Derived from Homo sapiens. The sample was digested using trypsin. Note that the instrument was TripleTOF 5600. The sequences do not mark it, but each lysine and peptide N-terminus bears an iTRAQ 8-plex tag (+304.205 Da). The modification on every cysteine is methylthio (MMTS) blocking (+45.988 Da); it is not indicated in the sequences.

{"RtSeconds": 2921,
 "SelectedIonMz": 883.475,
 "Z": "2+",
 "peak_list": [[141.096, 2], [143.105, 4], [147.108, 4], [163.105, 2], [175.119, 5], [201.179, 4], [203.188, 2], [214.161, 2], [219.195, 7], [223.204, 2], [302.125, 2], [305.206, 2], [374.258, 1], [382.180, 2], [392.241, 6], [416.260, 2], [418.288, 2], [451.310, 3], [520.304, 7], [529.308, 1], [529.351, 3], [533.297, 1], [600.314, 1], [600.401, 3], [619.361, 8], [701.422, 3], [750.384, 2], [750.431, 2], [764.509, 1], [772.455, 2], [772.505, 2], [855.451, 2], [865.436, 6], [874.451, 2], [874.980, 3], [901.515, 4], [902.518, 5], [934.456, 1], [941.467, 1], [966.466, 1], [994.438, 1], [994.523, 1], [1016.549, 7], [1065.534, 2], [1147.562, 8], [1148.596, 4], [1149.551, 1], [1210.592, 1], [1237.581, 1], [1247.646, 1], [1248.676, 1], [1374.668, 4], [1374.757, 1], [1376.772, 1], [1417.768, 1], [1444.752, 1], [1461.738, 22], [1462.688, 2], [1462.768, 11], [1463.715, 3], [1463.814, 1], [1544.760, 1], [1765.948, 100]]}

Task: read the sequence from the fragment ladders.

The precursor appears at m/z 883.475 with charge 2+; its neutral mass is 1764.935 Da.

y ladder, read from the C-terminal end, beginning with water plus a proton (19.018):
y1 175.119: +156.101 = R
y3 416.260: +241.141 = a gap that fits L/I + Q (order open)
y4 529.351: +113.091 = L/I
y6 701.422: +172.071 = a gap that fits A + T (order open)
y7 772.455: +71.033 = A
y8 901.515: +129.060 = E
y9 1016.549: +115.034 = D
Taking the last y ion from MH+ leaves 749.39 = a gap, left open

From a start of one proton (1.007), the b ions read from the N-terminal end:
b1 392.241: +391.234 = S with the terminal +304.21
b2 520.304: +128.063 = Q
b3 619.361: +99.057 = V
b5 865.436: +246.075 = a gap that fits D + M (order open)
b7 1065.534: +200.098 = a gap that fits A + E, or L/I + S, or T + V (order open)

From b 619.361, y 1016.549 and the neutral mass: 131.04 = M

These singly charged ions give only part of the sequence: SQVMDEA[gap 172.071]L[gap 241.141]R. Read L as L or I.

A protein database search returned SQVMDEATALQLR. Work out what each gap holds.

TA accounts for the 172.071 gap (calc. 172.085).
QL accounts for the 241.141 gap (calc. 241.143).
Peptide mass: 1764.935 Da (calculated).

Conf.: 0.99
Fragment ions:
mz,ion
1461.738,b11-NH3
619.361,b3
1147.562,y10
520.304,b2
1016.549,y9
865.436,b5
392.241,b1
175.119,y1
901.515,y8
701.422,y6
529.351,y4
772.455,y7
416.260,y3
1065.534,b7
1237.581,b9
1149.551,b8-NH3